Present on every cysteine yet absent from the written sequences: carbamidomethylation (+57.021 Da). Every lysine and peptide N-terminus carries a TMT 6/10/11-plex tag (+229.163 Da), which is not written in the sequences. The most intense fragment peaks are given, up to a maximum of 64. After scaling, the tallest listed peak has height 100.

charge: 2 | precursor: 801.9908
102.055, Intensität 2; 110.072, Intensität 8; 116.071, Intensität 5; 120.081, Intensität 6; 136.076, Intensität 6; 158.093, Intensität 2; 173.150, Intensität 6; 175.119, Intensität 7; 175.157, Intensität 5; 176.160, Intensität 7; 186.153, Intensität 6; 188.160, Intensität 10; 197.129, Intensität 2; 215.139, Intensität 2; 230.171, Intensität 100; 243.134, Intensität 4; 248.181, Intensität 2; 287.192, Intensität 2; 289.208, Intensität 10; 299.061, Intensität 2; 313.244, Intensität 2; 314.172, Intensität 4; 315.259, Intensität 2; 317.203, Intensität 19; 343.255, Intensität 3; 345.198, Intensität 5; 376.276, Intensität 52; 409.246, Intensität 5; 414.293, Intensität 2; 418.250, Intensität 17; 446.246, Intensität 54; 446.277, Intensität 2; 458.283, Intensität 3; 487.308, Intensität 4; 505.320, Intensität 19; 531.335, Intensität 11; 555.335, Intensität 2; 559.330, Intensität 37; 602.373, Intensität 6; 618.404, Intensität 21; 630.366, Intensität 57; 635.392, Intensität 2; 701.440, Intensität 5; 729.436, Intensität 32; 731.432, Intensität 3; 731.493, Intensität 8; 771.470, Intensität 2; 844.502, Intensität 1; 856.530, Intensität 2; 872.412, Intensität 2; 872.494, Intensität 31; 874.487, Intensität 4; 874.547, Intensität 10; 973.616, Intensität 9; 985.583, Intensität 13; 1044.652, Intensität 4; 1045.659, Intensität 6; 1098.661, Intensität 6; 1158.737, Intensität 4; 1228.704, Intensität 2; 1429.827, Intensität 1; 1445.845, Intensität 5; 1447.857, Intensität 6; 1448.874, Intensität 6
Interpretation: SELAVE[Methyl]ILEK (good)
Modified residues: methylation on E6
Monoisotopic mass: 1601.9646 Da
Precursor mass error: +1.5 ppm
Matched intensity: 79%
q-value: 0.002
Source protein: Myomesin-1 (Myom1, Q62234)
Precursor neutral mass: 1601.967 Da
Order not shown by the fragments: none
Peak labels:
102.06 → immonium E
215.14 → int. EL-CO
230.17 → tag ion
243.13 → int. EL
289.21 → a1
314.17 → int. ELA
317.20 → b1
376.28 → y1
418.25 → a2
446.25 → b2
487.31 → y6²⁺
505.32 → y2
531.34 → a3
559.33 → b3
602.37 → a4
618.40 → y3
630.37 → b4
701.44 → a5
729.44 → b5
731.49 → y4
844.50 → a6
856.53 → y5-H2O
872.49 → b6
874.55 → y5
973.62 → y6
985.58 → b7
1044.65 → y7
1098.66 → b8

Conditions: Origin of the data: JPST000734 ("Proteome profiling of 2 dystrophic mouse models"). Organism: Mus musculus. Recorded for this sample: strain: C57BL/6 background; material: tibialis anterior muscle; health: mixed: healthy and Duchenne muscular dystrophy models; time: 16 weeks of age; multiplexed genotypes: wild type, mdx, mdx52 (3 mice each); fraction: IEF fraction 50. enzyme=trypsin. Fragmentation by HCD; spectra measured on Q Exactive.